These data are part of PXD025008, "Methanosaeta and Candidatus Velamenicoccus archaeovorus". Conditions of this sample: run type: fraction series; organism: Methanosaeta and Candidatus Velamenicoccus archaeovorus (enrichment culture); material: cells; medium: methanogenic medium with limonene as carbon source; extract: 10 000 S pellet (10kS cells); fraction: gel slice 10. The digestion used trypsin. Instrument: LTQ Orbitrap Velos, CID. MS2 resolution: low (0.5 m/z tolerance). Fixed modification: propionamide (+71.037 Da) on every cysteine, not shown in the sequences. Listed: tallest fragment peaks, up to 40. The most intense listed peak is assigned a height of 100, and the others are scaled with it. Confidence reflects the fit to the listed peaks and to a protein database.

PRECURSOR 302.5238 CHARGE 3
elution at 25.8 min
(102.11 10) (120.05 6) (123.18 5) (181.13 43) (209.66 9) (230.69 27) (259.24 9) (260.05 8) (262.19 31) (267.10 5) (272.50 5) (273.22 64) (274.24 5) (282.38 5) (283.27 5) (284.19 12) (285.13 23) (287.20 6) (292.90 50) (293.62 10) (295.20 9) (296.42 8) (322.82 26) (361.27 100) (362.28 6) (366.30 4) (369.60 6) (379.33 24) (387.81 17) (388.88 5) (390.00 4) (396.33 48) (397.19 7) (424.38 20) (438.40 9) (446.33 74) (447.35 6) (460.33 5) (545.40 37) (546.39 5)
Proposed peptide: KFGIVVSR, 0.99
Formula: C42H72N12O10
Share of listed intensity explained: 59%
Bond coverage: 5 of 7
Order not fixed by the main ion series: K1-G3
Peaks accounted for: imm. F = 120.05, y3++ = 181.13, y4++ = 230.69, b2-NH3+ = 259.24, y2+ = 262.19, b5++ = 273.22, y5++ = 287.20, b6++ = 322.82, y3+ = 361.27, y3+ isotope = 362.28, b7++ = 366.30, b4+ = 446.33, b4+ isotope = 447.35, y4+ = 460.33, b5+ = 545.40, b5+ isotope = 546.39